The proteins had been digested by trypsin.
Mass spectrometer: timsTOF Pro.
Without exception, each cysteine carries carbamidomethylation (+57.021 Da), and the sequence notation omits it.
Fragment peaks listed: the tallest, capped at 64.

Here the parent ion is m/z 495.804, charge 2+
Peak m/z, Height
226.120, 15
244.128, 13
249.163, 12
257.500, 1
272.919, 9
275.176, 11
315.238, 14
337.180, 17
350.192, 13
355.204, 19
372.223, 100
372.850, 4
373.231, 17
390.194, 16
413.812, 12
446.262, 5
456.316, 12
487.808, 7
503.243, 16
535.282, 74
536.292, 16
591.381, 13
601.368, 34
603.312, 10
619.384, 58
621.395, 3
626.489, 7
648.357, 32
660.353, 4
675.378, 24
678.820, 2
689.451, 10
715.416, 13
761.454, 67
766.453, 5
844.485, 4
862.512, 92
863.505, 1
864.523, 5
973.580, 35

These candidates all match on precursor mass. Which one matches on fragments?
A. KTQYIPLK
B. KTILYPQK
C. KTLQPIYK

B; KTILYPQK. Match counts for b and y ions: 3 for A, 8 for B and 3 for C.

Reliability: secure
Fragment matches:
| m/z | ion |
|---|---|
| 275.176 | y2 |
| 372.223 | y3 |
| 535.282 | y4 |
| 761.454 | y6 |
| 862.512 | y7 |
| 456.316 | b4 |
| 619.384 | b5 |
| 844.485 | b7 |
| 355.204 | y3-NH3 |
| 601.368 | b5-H2O |
| 315.238 | a3 |
| 591.381 | a5 |
| 226.120 | PQ internal |